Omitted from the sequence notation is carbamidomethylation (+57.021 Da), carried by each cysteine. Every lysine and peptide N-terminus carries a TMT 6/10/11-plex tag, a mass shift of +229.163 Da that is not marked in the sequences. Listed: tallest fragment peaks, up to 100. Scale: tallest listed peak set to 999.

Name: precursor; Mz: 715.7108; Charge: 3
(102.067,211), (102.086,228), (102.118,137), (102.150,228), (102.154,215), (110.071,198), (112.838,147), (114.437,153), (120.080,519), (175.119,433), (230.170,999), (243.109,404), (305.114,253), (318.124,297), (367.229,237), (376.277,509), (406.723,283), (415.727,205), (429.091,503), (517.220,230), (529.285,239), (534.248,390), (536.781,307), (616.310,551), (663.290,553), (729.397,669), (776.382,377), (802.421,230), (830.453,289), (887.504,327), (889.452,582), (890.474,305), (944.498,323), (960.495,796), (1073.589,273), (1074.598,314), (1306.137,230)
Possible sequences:
- SPDSITNQIALLEAQCR (0.99)
Molecular formula: C87[13C]4H154N25[15N]O31S | Monoisotopic mass: 2144.1099 Da | Source protein: Structural maintenance of chromosomes protein (Smc4, A0A8I5ZMN6) | Position in protein: 1066-1082 | Protein's organism: Rattus norvegicus | Measured neutral mass: 2144.111 Da | Stretches of unproven order: S1-D3, A14-C16
Peak annotations:
175.119: y1
534.248: y4
663.290: y5
776.382: y6
889.452: y7
960.495: y8
1073.589: y9
529.285: b3
616.310: b4
729.397: b5
830.453: b6
944.498: b7
318.124: y2-17
517.220: y4-17
243.109: int(NQ)
230.170: intact tag
1074.598: y9 M+1

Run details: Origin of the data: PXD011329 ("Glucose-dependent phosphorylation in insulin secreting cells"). Sample source (organism): Rattus norvegicus. Sample conditions: strain: INS-1E; material: cell lysate; medium: Krebs-Ringer bicarbonate HEPES buffer; multiplexed conditions: high glucose 16.7 mM and low glucose 2.5 mM at 5, 30 and 60 min. The proteins underwent trypsin digestion. The experiment used LTQ Orbitrap Elite as its mass spectrometer.